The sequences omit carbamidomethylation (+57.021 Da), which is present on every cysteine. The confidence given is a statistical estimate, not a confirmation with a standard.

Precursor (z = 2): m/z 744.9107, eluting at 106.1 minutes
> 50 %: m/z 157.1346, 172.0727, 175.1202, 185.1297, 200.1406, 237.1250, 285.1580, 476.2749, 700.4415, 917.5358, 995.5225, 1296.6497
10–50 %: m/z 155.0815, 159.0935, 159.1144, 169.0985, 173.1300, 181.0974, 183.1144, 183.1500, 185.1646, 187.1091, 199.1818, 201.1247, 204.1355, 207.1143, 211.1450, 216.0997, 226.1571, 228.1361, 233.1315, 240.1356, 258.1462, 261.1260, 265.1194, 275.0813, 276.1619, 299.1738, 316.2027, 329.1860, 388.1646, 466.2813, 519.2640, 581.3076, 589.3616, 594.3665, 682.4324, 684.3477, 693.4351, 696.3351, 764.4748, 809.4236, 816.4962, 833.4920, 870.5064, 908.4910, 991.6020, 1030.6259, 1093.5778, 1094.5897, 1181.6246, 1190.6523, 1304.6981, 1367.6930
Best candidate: ALNCLTNLISIEK [almost certain]
Mods: only the fixed ones | Calculated monoisotopic mass: 1487.8018 Da | Precursor mass error: +3.4 ppm | Intensity explained: 25% | Bonds covered: 7 of 12 | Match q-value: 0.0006 | Protein's organism: Bombyx mori
Ions assigned: a2 = 157.1346 | b2 = 185.1297 | y2-H2O = 258.1462 | b3 = 299.1738 | internal LTN = 329.1860 | y4 = 476.2749 | y5 = 589.3616 | y7 = 816.4962 | y8 = 917.5358 | y9 = 1030.6259 | y10 = 1190.6523 | y11 = 1304.6981

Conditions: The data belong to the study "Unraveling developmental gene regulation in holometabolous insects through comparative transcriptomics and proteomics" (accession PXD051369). The material is from Bombyx mori. The sample: material: whole animal; time: egg, freshly laid (white); stage: egg. enzyme=trypsin. Recorded with HCD fragmentation (instrument: Orbitrap Exploris 480).